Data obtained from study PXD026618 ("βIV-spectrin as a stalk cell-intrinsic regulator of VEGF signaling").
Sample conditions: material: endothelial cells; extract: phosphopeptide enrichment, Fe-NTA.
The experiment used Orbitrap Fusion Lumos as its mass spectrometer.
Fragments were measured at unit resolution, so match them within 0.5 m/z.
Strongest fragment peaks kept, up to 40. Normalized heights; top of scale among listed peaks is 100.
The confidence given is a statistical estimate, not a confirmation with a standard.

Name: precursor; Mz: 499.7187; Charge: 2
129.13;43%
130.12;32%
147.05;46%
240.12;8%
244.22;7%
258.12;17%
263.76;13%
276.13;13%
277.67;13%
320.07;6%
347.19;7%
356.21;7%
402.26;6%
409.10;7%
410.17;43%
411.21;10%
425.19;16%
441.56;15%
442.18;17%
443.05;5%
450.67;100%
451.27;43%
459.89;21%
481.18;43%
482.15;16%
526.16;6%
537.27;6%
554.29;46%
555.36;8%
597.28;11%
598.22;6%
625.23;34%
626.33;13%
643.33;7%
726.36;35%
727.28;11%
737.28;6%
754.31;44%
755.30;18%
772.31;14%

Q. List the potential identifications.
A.
* RAQS[+79.9663]EAEK (confidence 99%)

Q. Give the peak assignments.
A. 450.67 precursor-H3PO4++, 554.29 b5-H3PO4, 147.05 y1, 754.31 b7-H3PO4, 129.13 a1, 625.23 b6-H3PO4, 755.30 b7-H3PO4 isotope, 258.12 y2-H2O, 425.19 b4-H3PO4, 626.33 b6-H3PO4 isotope, 277.67 b5-H3PO4++, 276.13 y2, 555.36 b5-H3PO4 isotope, 356.21 b3, 347.19 y3, 643.33 y5

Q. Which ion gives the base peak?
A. At m/z 450.67 the ion is precursor-H3PO4++, which denotes the whole peptide after loss of phosphoric acid.